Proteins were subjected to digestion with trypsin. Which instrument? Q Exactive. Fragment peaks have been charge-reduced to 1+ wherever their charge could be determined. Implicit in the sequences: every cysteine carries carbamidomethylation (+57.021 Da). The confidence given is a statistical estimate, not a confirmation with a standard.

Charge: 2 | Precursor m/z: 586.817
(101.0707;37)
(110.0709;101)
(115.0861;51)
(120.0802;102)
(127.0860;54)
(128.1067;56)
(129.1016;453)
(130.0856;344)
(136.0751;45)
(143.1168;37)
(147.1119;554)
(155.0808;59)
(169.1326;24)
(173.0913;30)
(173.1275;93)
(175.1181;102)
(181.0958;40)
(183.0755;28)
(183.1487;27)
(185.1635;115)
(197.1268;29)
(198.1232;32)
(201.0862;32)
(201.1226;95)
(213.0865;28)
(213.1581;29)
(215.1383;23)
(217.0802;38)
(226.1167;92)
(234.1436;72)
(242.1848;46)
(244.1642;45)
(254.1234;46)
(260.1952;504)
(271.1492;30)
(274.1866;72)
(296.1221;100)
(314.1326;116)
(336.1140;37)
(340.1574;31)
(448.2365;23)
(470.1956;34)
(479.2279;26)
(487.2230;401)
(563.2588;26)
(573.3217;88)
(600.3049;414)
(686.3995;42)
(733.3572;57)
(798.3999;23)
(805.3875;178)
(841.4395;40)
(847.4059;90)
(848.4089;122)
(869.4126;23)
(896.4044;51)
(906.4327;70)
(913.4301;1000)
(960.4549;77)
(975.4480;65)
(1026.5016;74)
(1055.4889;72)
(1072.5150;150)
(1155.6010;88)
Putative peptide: NRTDIPTDIK (prob. 99%)
Mods: none
Formula: C49H85N15O18
Bond coverage: 6 of 9
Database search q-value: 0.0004
Residues the ladder does not order: N1-R2, T3-D4, P6-T7
Fragment matches:
147.1119	y1
260.1952	y2
573.3217	y5
686.3995	y6
271.1492	b2
487.2230	b4
600.3049	b5
798.3999	b7
913.4301	b8
1026.5016	b9
129.1016	y1-H2O
130.0856	y1-NH3
242.1848	y2-H2O
254.1234	b2-NH3
470.1956	b4-NH3
896.4044	b8-NH3
217.0802	internal-TD
296.1221	internal-PTD-H2O
314.1326	internal-PTD